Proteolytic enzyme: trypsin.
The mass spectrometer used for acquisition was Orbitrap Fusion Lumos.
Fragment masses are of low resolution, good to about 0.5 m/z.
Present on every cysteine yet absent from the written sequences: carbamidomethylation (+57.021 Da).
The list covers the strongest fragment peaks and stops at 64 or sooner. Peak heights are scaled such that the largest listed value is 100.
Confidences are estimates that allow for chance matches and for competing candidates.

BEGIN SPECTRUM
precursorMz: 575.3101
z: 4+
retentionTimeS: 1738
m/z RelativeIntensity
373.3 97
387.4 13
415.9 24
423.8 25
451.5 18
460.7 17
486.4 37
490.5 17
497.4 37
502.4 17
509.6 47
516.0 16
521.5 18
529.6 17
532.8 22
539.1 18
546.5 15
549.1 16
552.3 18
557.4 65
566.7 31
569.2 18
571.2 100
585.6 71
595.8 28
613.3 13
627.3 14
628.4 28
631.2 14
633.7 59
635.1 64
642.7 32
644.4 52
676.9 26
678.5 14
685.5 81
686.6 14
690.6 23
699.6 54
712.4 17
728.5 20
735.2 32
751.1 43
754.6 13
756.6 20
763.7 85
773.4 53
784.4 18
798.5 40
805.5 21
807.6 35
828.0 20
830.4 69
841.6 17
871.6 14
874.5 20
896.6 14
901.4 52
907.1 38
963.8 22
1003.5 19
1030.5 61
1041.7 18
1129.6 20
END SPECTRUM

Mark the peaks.
y3 +PTR at 373.3, y4 +L at 486.4, y5 +A at 557.4, y6 +A at 628.4, y7 +G at 685.5, y8 +L at 798.5, y10 +DK at 1041.7, y10²⁺ at 521.5, y11²⁺ +K at 585.6, y12²⁺ +V at 635.1, y13²⁺ +E at 699.6, y14²⁺ +A at 735.2, y15²⁺ +G at 763.7, y15³⁺ at 509.6, y16²⁺ +E at 828.0, b4 at 497.4, b5 +F at 644.4, b6 +E at 773.4, b6²⁺ at 387.4, b7 +G at 830.4, b7²⁺ at 415.9, b8 +A at 901.4, b8²⁺ at 451.5, b9 +E at 1030.5, b9²⁺ at 516.0, b10 +V at 1129.6, b13²⁺ +KDK at 751.1, b14²⁺ +L at 807.6, b16²⁺ +GA at 871.6, b17²⁺ +A at 907.1, b18²⁺ +L at 963.8, y13-H2O²⁺ at 690.6, b5-NH3 at 627.3, precursor-H2O⁴⁺ at 571.2, y7 iso1 at 686.6

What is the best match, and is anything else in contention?
- NRPEFEGAEVKDKLGAALPTR - 99%

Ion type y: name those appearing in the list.
y3, y4, y5, y6, y7, y8, y10, y11, y12, y13, y14, y15 and y16.

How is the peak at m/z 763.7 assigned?
m/z: 763.7 | Ion: y15²⁺ | Description: the last 15 residues (GAEVKDKLGAALPTR), charge 2+